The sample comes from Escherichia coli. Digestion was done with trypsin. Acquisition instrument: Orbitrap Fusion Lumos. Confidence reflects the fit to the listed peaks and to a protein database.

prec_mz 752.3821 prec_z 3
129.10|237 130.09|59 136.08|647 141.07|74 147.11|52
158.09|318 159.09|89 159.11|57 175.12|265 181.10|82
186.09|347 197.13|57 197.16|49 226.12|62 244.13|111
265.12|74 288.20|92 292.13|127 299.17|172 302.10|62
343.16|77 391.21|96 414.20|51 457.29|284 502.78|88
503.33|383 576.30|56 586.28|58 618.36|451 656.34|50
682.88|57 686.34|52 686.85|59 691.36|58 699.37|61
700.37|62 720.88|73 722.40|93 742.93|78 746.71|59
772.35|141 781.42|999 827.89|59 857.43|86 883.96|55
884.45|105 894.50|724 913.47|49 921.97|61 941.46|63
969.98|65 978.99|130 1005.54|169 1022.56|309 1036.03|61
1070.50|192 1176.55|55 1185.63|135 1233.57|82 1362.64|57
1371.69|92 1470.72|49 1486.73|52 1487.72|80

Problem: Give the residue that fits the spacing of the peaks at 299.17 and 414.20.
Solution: The gap is 115.03, which matches aspartate (D), residue mass 115.03.

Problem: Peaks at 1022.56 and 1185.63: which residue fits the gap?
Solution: Between the peaks lies a gap of 163.07, matching tyrosine (Y), for which the residue mass is 163.06.

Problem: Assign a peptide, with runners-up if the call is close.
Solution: NAIDKNLDGEYQLYDSKLR
Assignment confidence: 99%

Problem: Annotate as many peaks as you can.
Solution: Imm-Y = 136.08, a2 = 158.09, y1 = 175.12, b2 = 186.09, internal-DK = 244.13, y2 = 288.20, internal-YQ = 292.13, b3 = 299.17, internal-DGE = 302.10, internal-NLD = 343.16, y6^2 = 391.21, b4 = 414.20, y8-18^2 = 502.78, y4 = 503.33, y5 = 618.36, b6 = 656.34, y11^2 = 686.34, y11^2+i = 686.85, parent-17^3 = 746.71, y6 = 781.42, y14^2 = 857.43, b8 = 884.45, y7 = 894.50, a9 = 913.47, b9 = 941.46, y16-18^2 = 969.98, y16^2 = 978.99, y8-17 = 1005.54, y8 = 1022.56, b10 = 1070.50, y9 = 1185.63, b11 = 1233.57, y11 = 1371.69, y12 = 1486.73, y12+i = 1487.72

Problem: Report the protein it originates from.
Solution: Probable diguanylate cyclase DgcQ (dgcQ, Q8XB92), residues 269 to 287 (other genes whose proteins hold it: 1).

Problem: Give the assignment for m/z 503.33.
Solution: The peak at m/z 503.33 belongs to y4, i.e. the last 4 residues (SKLR), charge 1+.

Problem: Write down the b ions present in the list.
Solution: b2, b3, b4, b6, b8, b9, b10 and b11.

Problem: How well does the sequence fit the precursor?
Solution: Calculation gives m/z 752.3816, hence an error of +0.7 ppm.